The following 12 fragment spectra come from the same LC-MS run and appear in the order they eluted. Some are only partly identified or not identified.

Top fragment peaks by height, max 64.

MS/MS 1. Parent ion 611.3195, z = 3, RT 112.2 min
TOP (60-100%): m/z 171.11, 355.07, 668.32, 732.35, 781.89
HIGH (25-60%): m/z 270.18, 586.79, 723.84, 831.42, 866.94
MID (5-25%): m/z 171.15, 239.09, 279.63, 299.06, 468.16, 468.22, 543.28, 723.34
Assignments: 171.11 b2, 270.18 b3, 543.28 y9^2, 586.79 y10^2, 668.32 y11^2, 723.34 y12-H2O^2, 723.84 y12-NH3^2, 732.35 y12^2, 781.89 y13^2, 831.42 y14^2, 866.94 y15^2
First choice: VAVVQYSGTGQQRPE[Carbamidomethyl]R (confidence 0.35)
Measured neutral mass: 1830.937 Da

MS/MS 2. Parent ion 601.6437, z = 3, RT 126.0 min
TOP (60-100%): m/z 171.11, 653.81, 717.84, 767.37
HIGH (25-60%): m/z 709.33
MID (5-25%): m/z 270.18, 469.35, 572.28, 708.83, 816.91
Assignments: 171.11 b2, 270.18 b3, 572.28 y10^2, 653.81 y11^2, 708.83 y12-H2O^2, 709.33 y12-NH3^2, 717.84 y12^2, 767.37 y13^2, 816.91 y14^2
First choice: VAVVQYS[Formyl]GTGQQRPER (confidence 0.25); alternatively VAVVQYSGT[Formyl]GQQRPER (confidence 0.10)
Measured neutral mass: 1801.909 Da

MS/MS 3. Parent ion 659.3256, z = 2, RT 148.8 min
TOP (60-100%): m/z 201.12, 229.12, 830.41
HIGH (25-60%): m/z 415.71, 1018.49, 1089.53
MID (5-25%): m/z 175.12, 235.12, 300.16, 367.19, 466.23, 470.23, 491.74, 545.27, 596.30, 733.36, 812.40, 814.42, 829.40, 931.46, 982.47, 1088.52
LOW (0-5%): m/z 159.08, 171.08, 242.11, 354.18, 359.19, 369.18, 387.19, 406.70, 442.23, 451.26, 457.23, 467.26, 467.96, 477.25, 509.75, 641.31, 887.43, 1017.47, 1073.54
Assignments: -
First choice: unassigned
Measured neutral mass: 1316.637 Da

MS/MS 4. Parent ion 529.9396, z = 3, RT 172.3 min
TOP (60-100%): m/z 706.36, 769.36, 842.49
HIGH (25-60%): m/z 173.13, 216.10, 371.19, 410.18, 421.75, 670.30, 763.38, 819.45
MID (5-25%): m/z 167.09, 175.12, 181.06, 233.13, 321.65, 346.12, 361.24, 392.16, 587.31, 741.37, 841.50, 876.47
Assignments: 216.10 b2, 346.12 int TED, 361.24 y3, 392.16 b3-H2O, 410.18 b3, 587.31 y5-H2O, 670.30 b5, 706.36 y6, 741.37 a6, 769.36 b6, 819.45 y7
First choice: SQH[Carbamidomethyl]PYVLTEDTLK (confidence 0.50); alternatively [Carbamidomethyl]-SQHPYVLTEDTLK (confidence 0.35)
Protein: Collagen alpha-3(VI) chain (COL6A3, P12111)
Position in protein: 1919-1931
Measured neutral mass: 1586.797 Da

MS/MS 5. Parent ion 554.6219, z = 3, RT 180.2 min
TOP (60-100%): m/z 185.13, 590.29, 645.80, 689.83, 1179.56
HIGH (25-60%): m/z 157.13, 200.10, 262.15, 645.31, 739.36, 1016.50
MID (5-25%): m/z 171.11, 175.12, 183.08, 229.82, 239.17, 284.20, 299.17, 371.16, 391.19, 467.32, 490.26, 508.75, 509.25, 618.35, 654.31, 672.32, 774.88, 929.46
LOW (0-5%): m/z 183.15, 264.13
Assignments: 157.13 a2, 171.11 int AV, 175.12 y1, 185.13 b2, 200.10 int AQ, 262.15 y2, 284.20 b3, 299.17 int VAQ, 391.19 y3, 490.26 y4, 508.75 y9^2, 590.29 y10^2, 618.35 y5, 645.31 y11-H2O^2, 645.80 y11-NH3^2, 654.31 y11^2, 689.83 y12^2, 739.36 y13^2, 774.88 y14^2, 929.46 y8, 1016.50 y9, 1179.56 y10
First choice: IAVAQYSD[Dehydrated]DVKVESR (confidence 0.45); alternatively IAVAQYSDD[Dehydrated]VKVESR (confidence 0.45)
Protein: Collagen alpha-3(VI) chain (COL6A3, P12111)
Position in protein: 875-889
Measured neutral mass: 1660.844 Da

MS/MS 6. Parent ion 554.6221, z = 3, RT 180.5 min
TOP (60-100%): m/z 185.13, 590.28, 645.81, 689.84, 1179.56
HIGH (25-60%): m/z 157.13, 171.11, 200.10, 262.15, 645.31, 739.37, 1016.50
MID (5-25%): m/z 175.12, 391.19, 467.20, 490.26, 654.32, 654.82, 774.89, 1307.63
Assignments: 157.13 a2, 171.11 int AV, 175.12 y1, 185.13 b2, 200.10 int AQ, 262.15 y2, 391.19 y3, 490.26 y4, 590.28 y10^2, 645.31 y11-H2O^2, 645.81 y11-NH3^2, 654.32 y11^2, 654.82 y11^2 M+1, 689.84 y12^2, 739.37 y13^2, 774.89 y14^2, 1016.50 y9, 1179.56 y10, 1307.63 y11
First choice: IAVAQYSD[Dehydrated]DVKVESR (confidence 0.40); alternatively IAVAQYSDD[Dehydrated]VKVESR (confidence 0.40); alternatively IAVAQYS[Dehydrated]DDVKVESR (confidence 0.10)
Protein: Collagen alpha-3(VI) chain (COL6A3, P12111)
Position in protein: 875-889
Measured neutral mass: 1660.844 Da

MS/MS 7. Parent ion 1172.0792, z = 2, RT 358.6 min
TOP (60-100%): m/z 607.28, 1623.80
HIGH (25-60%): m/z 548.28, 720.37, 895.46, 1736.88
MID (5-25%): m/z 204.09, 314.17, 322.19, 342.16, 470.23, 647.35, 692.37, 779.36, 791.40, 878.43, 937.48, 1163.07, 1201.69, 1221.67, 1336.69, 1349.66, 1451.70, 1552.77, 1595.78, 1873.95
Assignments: 314.17 a3, 322.19 y2, 342.16 b3, 470.23 b4, 548.28 y4, 607.28 b5, 647.35 y5, 692.37 a6, 720.37 b6, 791.40 b7, 878.43 y7-NH3, 895.46 y7, 937.48 y16^2, 1163.07 prec-H2O^2, 1221.67 y10, 1336.69 y11, 1451.70 y12, 1552.77 y13, 1595.78 b14, 1623.80 y14, 1736.88 y15, 1873.95 y16
First choice: [Formyl]-AELQHIATDDNLVFTVPEFR (confidence 0.85)
Modified residues: formylation on the N-terminus
Chemical formula: C105H159N27O34
Calculated monoisotopic mass: 2342.1543 Da
Error: -4.4 ppm
Cleavages seen: 13 of 19
Protein: Collagen alpha-3(VI) chain (COL6A3, P12111)
Position in protein: 387-406
Measured neutral mass: 2342.144 Da

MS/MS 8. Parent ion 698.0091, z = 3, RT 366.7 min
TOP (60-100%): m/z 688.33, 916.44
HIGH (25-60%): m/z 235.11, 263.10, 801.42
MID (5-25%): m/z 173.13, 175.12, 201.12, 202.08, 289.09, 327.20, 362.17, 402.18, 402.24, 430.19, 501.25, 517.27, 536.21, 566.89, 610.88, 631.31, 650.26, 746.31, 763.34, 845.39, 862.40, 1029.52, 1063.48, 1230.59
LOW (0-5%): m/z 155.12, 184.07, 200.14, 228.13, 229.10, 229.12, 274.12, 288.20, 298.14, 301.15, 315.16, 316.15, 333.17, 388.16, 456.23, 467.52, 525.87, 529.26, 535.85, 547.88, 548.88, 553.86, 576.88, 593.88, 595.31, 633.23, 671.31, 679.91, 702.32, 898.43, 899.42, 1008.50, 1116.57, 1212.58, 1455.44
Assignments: -
First choice: unidentified
Measured neutral mass: 2091.005 Da

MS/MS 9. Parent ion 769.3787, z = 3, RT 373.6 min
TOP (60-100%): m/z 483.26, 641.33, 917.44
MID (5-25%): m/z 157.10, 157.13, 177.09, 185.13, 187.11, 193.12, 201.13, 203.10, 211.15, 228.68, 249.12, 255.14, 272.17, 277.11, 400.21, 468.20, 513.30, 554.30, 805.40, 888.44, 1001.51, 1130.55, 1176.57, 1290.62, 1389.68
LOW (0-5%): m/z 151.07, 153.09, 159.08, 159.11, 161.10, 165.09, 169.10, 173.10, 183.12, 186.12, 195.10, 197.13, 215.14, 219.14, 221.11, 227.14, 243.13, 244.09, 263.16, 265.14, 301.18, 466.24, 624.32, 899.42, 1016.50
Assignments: 157.13 a2, 185.13 b2, 243.13 int IE, 244.09 int EN, 249.12 int FE-CO, 255.14 y2-NH3, 272.17 y2, 277.11 int FE, 400.21 b5, 466.24 y4-NH3, 483.26 y4, 513.30 b6, 554.30 y5, 641.33 y6, 805.40 b8, 899.42 y8-H2O, 917.44 y8, 1016.50 y9, 1130.55 y10, 1176.57 b11, 1290.62 b12, 1389.68 b13
First choice: ALGSAIEYT[Formyl]IENVFESAPNPR (confidence 0.35)
Measured neutral mass: 2305.114 Da

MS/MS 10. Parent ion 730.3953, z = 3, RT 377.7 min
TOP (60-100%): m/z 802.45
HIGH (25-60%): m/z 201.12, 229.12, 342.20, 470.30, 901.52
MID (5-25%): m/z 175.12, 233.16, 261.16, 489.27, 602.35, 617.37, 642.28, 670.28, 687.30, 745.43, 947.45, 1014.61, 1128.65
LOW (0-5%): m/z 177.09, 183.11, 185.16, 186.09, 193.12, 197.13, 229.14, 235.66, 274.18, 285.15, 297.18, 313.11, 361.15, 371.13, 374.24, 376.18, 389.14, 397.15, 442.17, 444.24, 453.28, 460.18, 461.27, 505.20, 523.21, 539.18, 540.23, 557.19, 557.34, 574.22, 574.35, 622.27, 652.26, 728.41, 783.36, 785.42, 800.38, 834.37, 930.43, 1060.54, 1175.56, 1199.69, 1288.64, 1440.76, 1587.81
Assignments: 175.12 y1, 186.09 int AN, 197.13 int PV, 201.12 a2, 229.12 b2, 233.16 int LF-CO, 235.66 y4^2, 261.16 int LF, 274.18 y2, 285.15 int VGQ, 313.11 int D[Dehydrated]GSA, 342.20 b3, 374.24 int ILF, 389.14 int FD[Dehydrated]GS, 453.28 y4-NH3, 461.27 a4, 470.30 y4, 489.27 b4, 602.35 b5, 617.37 y5, 728.41 y6-NH3, 745.43 y6, 785.42 y7-NH3, 802.45 y7, 901.52 y8, 1014.61 y9, 1128.65 y10, 1175.56 b11, 1199.69 y11, 1288.64 b12, 1587.81 y15
First choice: DILFLFD[Dehydrated]GSANLVGQFPVVR (confidence 0.70); alternatively DILFLFDGS[Dehydrated]ANLVGQFPVVR (confidence 0.15)
Protein: Collagen alpha-3(VI) chain (COL6A3, P12111)
Position in protein: 837-856
Measured neutral mass: 2188.164 Da

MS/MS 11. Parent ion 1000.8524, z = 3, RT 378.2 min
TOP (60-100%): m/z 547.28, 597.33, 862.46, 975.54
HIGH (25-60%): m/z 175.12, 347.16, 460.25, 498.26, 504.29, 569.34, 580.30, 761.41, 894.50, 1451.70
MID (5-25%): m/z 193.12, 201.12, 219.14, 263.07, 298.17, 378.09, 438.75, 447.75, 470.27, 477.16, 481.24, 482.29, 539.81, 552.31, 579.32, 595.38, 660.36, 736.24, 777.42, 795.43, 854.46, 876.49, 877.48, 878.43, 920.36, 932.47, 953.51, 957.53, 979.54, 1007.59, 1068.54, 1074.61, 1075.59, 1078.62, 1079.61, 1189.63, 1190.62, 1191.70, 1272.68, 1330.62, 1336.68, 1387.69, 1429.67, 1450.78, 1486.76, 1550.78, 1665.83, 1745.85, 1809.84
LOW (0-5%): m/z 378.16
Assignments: 175.12 y1, 201.12 int TV, 263.07 int DM[Oxidation], 298.17 int VPT, 347.16 y3, 378.09 int DM[Oxidation]D, 438.75 b8-H2O^2, 447.75 b8^2, 460.25 y4, 470.27 a4, 477.16 int DVDM[Oxidation], 481.24 b4-NH3, 482.29 int PTVLA, 498.26 b4, 504.29 b9^2, 539.81 b10^2, 547.28 y5, 569.34 a5, 579.32 b5-H2O, 580.30 b5-NH3, 595.38 int PTVLAL, 597.33 b5, 660.36 y6, 761.41 y7, 777.42 b7-H2O, 795.43 b7, 862.46 y8, 876.49 b8-H2O, 894.50 b8, 957.53 y9-H2O, 975.54 y9, 1007.59 b9, 1074.61 y10, 1078.62 b10, 1189.63 y11, 1191.70 b11, 1272.68 y12-CH4SO, 1336.68 y12, 1387.69 y13-CH4SO, 1450.78 b14, 1451.70 y13, 1486.76 y14-CH4SO, 1550.78 y14, 1745.85 y17-CH4SO, 1809.84 y17
First choice: [Formyl]-KQNVVPTVLALGSDVDM[Oxidation]DVLTTLSLGDR (confidence 0.85)
Modified residues: formylation on the N-terminus and oxidation on M17
Chemical formula: C128H218N34O46S
Calculated monoisotopic mass: 2999.5485 Da
Error: -4.4 ppm
Cleavages seen: 20 of 27
Protein: Collagen alpha-2(VI) chain (COL6A2, P12110)
Position in protein: 966-993
Measured neutral mass: 2999.535 Da

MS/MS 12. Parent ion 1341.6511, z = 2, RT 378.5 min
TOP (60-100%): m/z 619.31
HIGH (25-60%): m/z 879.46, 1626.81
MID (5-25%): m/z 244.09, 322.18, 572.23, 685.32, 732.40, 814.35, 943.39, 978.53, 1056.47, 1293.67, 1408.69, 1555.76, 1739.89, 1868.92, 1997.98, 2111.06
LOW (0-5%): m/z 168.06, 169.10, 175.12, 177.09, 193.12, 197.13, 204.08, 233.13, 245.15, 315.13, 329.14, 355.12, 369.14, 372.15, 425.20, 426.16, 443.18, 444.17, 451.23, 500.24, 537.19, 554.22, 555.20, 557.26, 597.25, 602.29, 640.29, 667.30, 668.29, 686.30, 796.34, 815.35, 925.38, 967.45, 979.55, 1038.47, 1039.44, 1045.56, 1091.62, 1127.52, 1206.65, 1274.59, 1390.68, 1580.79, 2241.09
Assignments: 175.12 y1, 244.09 b3, 315.13 int ADQ, 322.18 y2, 329.14 int QAE, 355.12 b4-NH3, 372.15 b4, 426.16 b5-NH3, 443.18 b5, 444.17 int DQAE, 451.23 y3, 554.22 b6-H2O, 555.20 b6-NH3, 572.23 b6, 602.29 y5-NH3, 619.31 y5, 667.30 b7-H2O, 668.29 b7-NH3, 685.32 b7, 732.40 y6, 796.34 b8-H2O, 814.35 b8, 879.46 y7, 925.38 b9-H2O, 943.39 b9, 978.53 y8, 1038.47 b10-H2O, 1039.44 b10-NH3, 1056.47 b10, 1091.62 y9, 1127.52 b11, 1206.65 y10, 1274.59 b12, 1293.67 y11, 1390.68 y12-H2O, 1408.69 y12, 1555.76 y13, 1626.81 y14, 1739.89 y15, 1868.92 y16, 1997.98 y17, 2111.06 y18
First choice: GADQAELEEIAFDSS[Formyl]LVFIPAEFR (confidence 0.85)
Modified residues: formylation on S15
Chemical formula: C121H180N28O41
Calculated monoisotopic mass: 2681.2861 Da
Error: +0.6 ppm
Cleavages seen: 20 of 23
Protein: Collagen alpha-3(VI) chain (COL6A3, P12111)
Position in protein: 586-609
Measured neutral mass: 2681.288 Da

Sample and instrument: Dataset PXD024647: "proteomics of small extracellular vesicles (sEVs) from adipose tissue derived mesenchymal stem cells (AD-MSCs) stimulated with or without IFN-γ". The sample is from Homo sapiens. Conditions of this sample: strain: adipose tissue-derived mesenchymal stem cells (passage 4); material: small extracellular vesicles from culture supernatant; treatment: interferon gamma pre-conditioning; medium: serum-free advanced DMEM with GlutaMAX; time: 48 h conditioning; extract: ultracentrifugation-enriched small extracellular vesicles, tryptic digest. Digestion protease: trypsin. Instrument for these spectra: Q Exactive HF.